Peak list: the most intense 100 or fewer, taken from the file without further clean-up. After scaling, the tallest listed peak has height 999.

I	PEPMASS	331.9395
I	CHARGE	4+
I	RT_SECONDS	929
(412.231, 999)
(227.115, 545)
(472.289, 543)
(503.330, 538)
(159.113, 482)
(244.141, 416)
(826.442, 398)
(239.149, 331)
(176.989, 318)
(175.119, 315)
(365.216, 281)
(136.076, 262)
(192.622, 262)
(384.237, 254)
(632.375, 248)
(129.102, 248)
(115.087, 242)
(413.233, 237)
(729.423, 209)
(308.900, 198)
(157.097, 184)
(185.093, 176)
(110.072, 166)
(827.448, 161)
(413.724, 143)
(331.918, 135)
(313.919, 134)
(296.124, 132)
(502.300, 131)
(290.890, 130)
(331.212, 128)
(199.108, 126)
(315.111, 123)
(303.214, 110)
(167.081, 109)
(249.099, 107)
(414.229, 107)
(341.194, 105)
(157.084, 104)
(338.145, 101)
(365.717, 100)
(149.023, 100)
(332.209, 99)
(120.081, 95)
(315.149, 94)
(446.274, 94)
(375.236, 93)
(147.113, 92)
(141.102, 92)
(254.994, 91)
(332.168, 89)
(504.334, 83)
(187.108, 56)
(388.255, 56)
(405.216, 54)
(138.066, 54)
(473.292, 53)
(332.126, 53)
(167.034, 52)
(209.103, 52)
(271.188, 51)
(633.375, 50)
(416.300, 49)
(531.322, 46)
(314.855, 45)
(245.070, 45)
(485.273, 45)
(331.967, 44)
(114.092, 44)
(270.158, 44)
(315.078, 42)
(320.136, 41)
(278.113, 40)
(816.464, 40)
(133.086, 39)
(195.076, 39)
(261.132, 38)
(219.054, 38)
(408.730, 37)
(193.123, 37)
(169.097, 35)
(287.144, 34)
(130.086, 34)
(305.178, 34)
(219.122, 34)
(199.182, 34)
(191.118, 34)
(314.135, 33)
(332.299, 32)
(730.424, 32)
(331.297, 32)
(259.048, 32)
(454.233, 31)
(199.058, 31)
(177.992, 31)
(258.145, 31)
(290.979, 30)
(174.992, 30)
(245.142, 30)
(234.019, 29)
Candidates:
1. SRPAPSPESIKR [almost certain, 99%]
PTMs: none
Elemental formula: C56H97N19O18
Mass error: +2.3 ppm
Explained intensity: 38%
Cleavages seen: 10 of 11
Species: Homo sapiens
Precursor neutral mass: 1323.729 Da
Peaks accounted for:
y1	175.119
y2	303.214
y3	416.300
y4	503.330
y5	632.375
y6	729.423
y6²⁺	365.216
y7	816.464
y7²⁺	408.730
y8³⁺	305.178
b2	244.141
b3	341.194
b4	412.231
b2-NH3	227.115
a4	384.237
internal SPE-H2O	296.124
internal SPE	314.135
b2+i	245.142
y6²⁺+i	365.717
b4+i	413.233
y4+i	504.334
y5+i	633.375
y6+i	730.424

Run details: The biological source of the sample is Homo sapiens. The proteins had been digested by trypsin. Fragmentation by HCD.